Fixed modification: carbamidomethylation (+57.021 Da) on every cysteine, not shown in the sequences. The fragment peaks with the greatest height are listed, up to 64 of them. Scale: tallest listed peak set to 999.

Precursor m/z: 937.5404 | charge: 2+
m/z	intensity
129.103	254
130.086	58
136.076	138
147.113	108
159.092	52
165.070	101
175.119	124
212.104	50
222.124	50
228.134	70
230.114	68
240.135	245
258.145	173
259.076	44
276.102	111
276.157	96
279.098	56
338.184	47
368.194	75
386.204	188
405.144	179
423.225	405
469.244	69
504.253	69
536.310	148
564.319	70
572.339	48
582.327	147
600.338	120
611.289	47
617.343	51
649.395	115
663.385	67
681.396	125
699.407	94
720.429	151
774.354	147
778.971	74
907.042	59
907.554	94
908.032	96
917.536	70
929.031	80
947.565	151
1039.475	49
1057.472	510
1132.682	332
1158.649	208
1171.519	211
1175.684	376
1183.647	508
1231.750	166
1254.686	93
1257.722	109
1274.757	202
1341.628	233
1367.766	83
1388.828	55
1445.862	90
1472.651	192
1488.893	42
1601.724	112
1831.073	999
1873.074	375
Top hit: EKQTLVGK(carb)NIALIFEK
Estimated probability: 90%
Modifications: carbamylation on K8; Monoisotopic mass: 1873.0673 Da; Precursor mass error: -0.6 ppm; Bonds covered: 11 of 15; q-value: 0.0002; Precursor neutral mass: 1873.066 Da
Ion assignments:
  147.113 y1
  276.157 y2
  423.225 y3
  536.310 y4
  649.395 y5
  720.429 y6
  947.565 y8
  1175.684 y10
  1274.757 y11
  1488.893 y13
  258.145 b2
  386.204 b3
  600.338 b5
  699.407 b6
  129.103 y1-H2O
  130.086 y1-NH3
  1158.649 y10-NH3
  1257.722 y11-NH3
  240.135 b2-H2O
  368.194 b3-H2O
  469.244 b4-H2O
  582.327 b5-H2O
  681.396 b6-H2O
  572.339 a5
  929.031 precursor-NH3 2+

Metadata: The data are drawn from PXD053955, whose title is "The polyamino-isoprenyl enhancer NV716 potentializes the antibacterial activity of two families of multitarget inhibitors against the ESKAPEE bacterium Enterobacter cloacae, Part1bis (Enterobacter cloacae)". The sample material stems from Enterobacter cloacae. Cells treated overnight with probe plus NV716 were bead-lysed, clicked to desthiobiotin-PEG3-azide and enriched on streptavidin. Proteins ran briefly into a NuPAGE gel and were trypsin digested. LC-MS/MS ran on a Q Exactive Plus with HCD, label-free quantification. Enzymatic digestion was performed using trypsin. What were the spectra measured on? Q Exactive Plus. The peak lists were processed by MaxQuant, which moves fragments of known charge to their 1+ m/z.